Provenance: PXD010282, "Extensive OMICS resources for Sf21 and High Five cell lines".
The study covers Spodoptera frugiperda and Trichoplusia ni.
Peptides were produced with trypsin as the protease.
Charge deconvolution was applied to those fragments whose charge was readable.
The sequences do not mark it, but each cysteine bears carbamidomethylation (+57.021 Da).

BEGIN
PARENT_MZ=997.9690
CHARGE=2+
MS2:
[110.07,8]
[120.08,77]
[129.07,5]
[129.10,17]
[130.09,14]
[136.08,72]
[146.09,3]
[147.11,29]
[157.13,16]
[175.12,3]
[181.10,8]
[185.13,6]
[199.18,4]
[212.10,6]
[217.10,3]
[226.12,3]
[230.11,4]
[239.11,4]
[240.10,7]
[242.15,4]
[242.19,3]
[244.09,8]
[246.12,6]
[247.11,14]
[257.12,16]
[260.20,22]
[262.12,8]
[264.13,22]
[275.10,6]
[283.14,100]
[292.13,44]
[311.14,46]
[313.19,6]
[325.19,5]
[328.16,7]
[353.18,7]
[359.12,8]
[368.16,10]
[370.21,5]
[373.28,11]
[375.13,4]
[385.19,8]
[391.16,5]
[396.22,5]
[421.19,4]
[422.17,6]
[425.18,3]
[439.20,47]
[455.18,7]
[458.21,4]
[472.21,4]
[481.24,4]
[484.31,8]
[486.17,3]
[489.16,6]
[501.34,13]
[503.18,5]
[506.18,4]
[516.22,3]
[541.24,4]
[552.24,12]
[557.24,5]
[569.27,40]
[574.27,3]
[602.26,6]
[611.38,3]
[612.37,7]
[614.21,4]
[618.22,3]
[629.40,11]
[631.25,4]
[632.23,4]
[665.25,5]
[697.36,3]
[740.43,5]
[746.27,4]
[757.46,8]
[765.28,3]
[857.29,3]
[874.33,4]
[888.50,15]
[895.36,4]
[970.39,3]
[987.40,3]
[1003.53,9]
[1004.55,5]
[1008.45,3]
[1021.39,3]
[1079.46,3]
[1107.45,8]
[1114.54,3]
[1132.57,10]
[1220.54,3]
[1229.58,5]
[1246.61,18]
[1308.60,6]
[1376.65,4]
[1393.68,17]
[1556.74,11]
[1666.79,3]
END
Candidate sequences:
#1 FYQYFNEDMQQQIIK: 99%
Elemental formula: C92H131N21O27S
Theoretical neutral mass: 1993.9244 Da
Bond coverage: 13 of 14
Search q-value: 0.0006
Peak assignments:
* 147.11 = y1
* 260.20 = y2
* 373.28 = y3
* 501.34 = y4
* 629.40 = y5
* 757.46 = y6
* 888.50 = y7
* 1003.53 = y8
* 1132.57 = y9
* 1246.61 = y10
* 1393.68 = y11
* 1556.74 = y12
* 311.14 = b2
* 439.20 = b3
* 602.26 = b4
* 1107.45 = b8
* 129.10 = y1-H2O
* 130.09 = y1-NH3
* 242.19 = y2-H2O
* 484.31 = y4-NH3
* 612.37 = y5-NH3
* 740.43 = y6-NH3
* 1229.58 = y10-NH3
* 1376.65 = y11-NH3
* 1666.79 = y13-H2O
* 421.19 = b3-H2O
* 422.17 = b3-NH3
* 283.14 = a2
* 574.27 = a4
* 242.15 = internal QI
* 244.09 = internal NE
* 257.12 = internal QQ
* 262.12 = internal FN
* 264.13 = internal YQ-CO
* 292.13 = internal YQ
* 359.12 = internal NED
* 370.21 = internal QQI
* 375.13 = internal DMQ
* 385.19 = internal QQQ
* 391.16 = internal FNE
* 425.18 = internal YFN
* 506.18 = internal FNED
* 516.22 = internal MQQQ
* 120.08 = Imm-F
* 136.08 = Imm-Y